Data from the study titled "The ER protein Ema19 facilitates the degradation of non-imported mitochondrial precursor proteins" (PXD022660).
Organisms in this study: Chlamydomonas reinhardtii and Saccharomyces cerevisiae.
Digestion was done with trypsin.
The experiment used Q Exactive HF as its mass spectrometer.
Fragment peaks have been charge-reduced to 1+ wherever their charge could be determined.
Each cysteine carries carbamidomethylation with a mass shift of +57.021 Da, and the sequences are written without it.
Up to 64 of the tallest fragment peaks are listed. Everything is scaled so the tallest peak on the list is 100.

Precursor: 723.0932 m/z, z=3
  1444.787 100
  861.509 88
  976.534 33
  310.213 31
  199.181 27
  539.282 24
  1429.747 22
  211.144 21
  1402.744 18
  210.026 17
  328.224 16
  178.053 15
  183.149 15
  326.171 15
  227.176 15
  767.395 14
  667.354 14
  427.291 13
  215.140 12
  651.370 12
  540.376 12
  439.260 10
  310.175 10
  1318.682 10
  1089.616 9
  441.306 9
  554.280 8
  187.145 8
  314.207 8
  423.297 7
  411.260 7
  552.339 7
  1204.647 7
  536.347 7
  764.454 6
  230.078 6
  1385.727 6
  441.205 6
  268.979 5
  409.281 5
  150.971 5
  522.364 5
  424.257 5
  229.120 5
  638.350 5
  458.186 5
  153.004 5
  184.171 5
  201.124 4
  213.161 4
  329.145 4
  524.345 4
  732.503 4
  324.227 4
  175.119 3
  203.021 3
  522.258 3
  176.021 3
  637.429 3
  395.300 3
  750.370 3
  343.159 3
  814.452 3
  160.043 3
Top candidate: IITIVPLVNDLDPLDILYK
Probability: 99%
Theoretical neutral mass: 2166.2552 Da; Error: +1.2 ppm; Species: Saccharomyces cerevisiae
Peak assignments:
183.149 → int PL-CO
187.145 → int IT-CO
199.181 → a2
201.124 → int DL-CO
211.144 → int PL
213.161 → int IV
215.140 → int IT
227.176 → b2
229.120 → int DL
230.078 → int ND
310.175 → y2
310.213 → b3-H2O
314.207 → int TIV
326.171 → int LDP
328.224 → b3
329.145 → int VND
343.159 → int NDL
409.281 → int VPLV
411.260 → int TIVP
423.297 → b4-H2O
424.257 → int PLVN
427.291 → int ITIV
441.306 → b4
458.186 → int NDLD
522.364 → b5-H2O
536.347 → y4
539.282 → int PLVND
540.376 → b5
552.339 → int PLDIL
637.429 → b6
651.370 → y5
732.503 → b7-H2O
764.454 → y6
814.452 → y14^2+
861.509 → y7
976.534 → y8
1089.616 → y9
1204.647 → y10
1318.682 → y11